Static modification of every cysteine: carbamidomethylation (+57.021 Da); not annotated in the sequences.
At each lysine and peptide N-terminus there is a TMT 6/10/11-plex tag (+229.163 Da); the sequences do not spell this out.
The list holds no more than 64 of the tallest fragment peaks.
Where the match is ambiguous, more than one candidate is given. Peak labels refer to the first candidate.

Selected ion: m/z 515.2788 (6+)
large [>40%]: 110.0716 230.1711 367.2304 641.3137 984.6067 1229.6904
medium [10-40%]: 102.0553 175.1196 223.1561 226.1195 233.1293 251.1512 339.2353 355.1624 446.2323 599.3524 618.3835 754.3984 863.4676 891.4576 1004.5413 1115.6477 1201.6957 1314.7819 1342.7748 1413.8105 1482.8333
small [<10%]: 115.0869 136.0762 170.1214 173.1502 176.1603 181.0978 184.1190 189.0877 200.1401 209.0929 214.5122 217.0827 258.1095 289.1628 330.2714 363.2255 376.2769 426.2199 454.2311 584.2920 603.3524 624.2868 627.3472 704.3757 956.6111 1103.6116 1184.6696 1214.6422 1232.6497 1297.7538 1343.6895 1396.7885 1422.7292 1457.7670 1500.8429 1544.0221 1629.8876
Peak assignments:
* 175.12 = y1
* 289.16 = y2
* 426.22 = y3
* 584.29 = y5
* 641.31 = y6
* 754.40 = y7
* 891.46 = y8
* 446.23 = y8^2
* 1004.54 = y9
* 1103.61 = y10
* 1232.65 = y11
* 1457.77 = y13
* 367.23 = b1
* 184.12 = b1^2
* 627.35 = b3
* 984.61 = b4
* 1115.65 = b5
* 1229.69 = b6
* 1342.77 = b7
* 1413.81 = b8
* 1500.84 = b9
* 1629.89 = b10
* 624.29 = y6-NH3
* 1214.64 = y11-H2O
* 1343.69 = y12-NH3
* 1396.79 = b8-NH3
* 1482.83 = b9-H2O
* 339.24 = a1
* 599.35 = a3
* 956.61 = a4
* 1201.70 = a6
* 1314.78 = a7
* 189.09 = SE-CO internal
* 217.08 = SE internal
* 223.16 = LH-CO internal
* 226.12 = PQ internal
* 251.15 = LH internal
* 258.11 = QE internal
* 355.16 = EPQ internal
* 454.23 = PQEV internal
* 603.35 = KMN internal
* 618.38 = PYK internal
* 704.38 = PQEVLH internal
* 863.47 = PYKMN internal
* 102.06 = imm(E)
* 110.07 = imm(H)
* 136.08 = imm(Y)
* 230.17 = cleaved tag
Shortlist: {"HPYKMNLASEPQEVLHIGSAHNR": "99%"}
Mods: only the fixed ones | Calculated mass: 3085.6286 Da | Cleavages seen: 19 of 22 | Protein: PDZ and LIM domain protein 1 (PDLIM1, O00151) | Residues: 100-122 | Taxon: Homo sapiens

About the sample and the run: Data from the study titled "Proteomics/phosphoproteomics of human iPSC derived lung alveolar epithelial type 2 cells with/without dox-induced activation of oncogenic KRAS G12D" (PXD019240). The sample analysed here came from Homo sapiens. Sample details: strain: iPSC line with NKX2-1 GFP and SFTPC tdTomato reporters; material: iPSC-derived alveolar epithelial type 2 cells; genotype: doxycycline-inducible KRAS G12D in AAVS1; extract: whole proteome; tmt mix: doxycycline vs vehicle. Enzyme used for proteolysis: trypsin. Measured on Q Exactive HF-X. Peaks come from MaxQuant's processed lists, in which most multiply charged fragments are given as 1+.